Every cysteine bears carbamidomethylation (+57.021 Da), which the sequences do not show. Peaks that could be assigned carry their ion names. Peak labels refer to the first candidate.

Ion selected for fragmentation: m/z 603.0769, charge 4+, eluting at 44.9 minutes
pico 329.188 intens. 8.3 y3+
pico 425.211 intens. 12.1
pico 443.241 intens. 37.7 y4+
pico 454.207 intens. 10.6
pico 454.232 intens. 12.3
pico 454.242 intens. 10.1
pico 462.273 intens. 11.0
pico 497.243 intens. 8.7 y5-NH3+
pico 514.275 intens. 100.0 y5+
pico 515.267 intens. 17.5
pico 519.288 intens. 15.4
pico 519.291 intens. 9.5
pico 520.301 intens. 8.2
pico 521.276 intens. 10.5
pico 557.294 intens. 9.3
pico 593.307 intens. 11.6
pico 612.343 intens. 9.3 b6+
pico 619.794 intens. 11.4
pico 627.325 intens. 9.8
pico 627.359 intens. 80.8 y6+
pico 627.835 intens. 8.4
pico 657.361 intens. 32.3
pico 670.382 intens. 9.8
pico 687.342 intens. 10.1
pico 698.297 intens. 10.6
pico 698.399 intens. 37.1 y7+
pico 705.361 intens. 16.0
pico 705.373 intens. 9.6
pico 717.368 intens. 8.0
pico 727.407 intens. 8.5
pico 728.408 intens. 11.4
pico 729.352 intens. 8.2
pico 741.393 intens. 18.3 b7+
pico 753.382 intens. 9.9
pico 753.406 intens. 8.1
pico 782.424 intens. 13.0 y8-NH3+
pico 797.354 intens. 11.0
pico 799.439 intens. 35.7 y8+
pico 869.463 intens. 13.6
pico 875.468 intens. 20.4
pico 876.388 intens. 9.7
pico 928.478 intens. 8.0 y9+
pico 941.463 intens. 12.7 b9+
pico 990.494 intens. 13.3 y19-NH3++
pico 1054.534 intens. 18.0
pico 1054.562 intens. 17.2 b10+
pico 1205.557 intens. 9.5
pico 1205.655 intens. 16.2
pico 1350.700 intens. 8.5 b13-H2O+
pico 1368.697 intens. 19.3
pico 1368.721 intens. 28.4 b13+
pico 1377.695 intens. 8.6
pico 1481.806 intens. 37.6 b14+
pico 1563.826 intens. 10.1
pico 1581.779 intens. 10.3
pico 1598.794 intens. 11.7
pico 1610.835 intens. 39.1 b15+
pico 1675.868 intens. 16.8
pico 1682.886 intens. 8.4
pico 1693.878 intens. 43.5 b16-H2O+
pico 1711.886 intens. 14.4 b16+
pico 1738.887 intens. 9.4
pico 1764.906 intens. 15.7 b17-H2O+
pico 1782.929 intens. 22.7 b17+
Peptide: IKGNAQEAEIKADIETALANGPR
Posterior probability: 0.99
Modified residues: none; Elemental formula: C102H173N31O36; Intensity explained: 55%; Backbone bonds with an ion: 12 of 22; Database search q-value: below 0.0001; Protein match: Isocitrate dehydrogenase [NADP] (D1632_09180, A0A3M7LB53)

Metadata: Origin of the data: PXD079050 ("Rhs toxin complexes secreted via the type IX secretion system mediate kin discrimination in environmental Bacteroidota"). organism=Chryseobacterium nematophagum. Overnight culture supernatants were filtered and proteins precipitated with TCA, then digested with trypsin by FASP. Peptides were run by nanoLC on a C18 Aurora column coupled to a timsTOF HT in DDA-PASEF mode. The sample: material: culture supernatant (secreted proteins); time: overnight culture; extract: TCA precipitation. Digestion was done with trypsin. Instrument used: timsTOF HT.